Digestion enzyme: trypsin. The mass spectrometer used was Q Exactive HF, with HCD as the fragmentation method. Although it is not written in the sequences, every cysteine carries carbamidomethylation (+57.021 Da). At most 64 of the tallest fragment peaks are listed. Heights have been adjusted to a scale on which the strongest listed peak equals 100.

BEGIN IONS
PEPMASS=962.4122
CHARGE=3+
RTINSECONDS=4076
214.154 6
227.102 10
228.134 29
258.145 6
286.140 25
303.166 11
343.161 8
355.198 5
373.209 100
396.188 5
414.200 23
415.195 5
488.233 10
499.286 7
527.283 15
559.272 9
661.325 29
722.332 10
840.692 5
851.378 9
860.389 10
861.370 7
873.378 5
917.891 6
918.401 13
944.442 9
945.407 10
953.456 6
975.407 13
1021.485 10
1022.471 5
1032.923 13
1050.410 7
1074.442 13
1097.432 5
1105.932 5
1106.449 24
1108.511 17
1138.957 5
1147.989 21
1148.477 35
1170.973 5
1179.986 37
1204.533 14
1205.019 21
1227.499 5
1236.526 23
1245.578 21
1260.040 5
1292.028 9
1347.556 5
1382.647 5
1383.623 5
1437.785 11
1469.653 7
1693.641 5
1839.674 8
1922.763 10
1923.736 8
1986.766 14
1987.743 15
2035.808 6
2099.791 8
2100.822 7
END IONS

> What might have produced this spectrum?
ADVQLFM(+15.99)DDDSYSHHSGLEYADPEK
Confidence: confident
Other contenders: none

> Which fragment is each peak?
y3 373.21, y20^2 1179.99, b10-H2O 1148.48, int. VQ 228.13, b3 286.14, y19^2 1106.45, y21^2 1236.53, b4 414.20, y11 1245.58, y10 1108.51, b5 527.28, y18^2 1032.92, y19-CH4SO^2 1074.44, y17^2 975.41, b8-H2O 918.40, int. PE 227.10, y6 722.33, y9 1021.49, y15^2 860.39, y4 488.23, y7 851.38, y5 559.27, y22-NH3^2 1292.03, int. DVQ 343.16, a5 499.29, y13 1469.65, y16^2 917.89, a3 258.15, y21-H2O^2 1227.50, y19-H2O^2 1097.43, y12 1382.65, y20-H2O^2 1170.97, b4-H2O 396.19, y3-H2O 355.20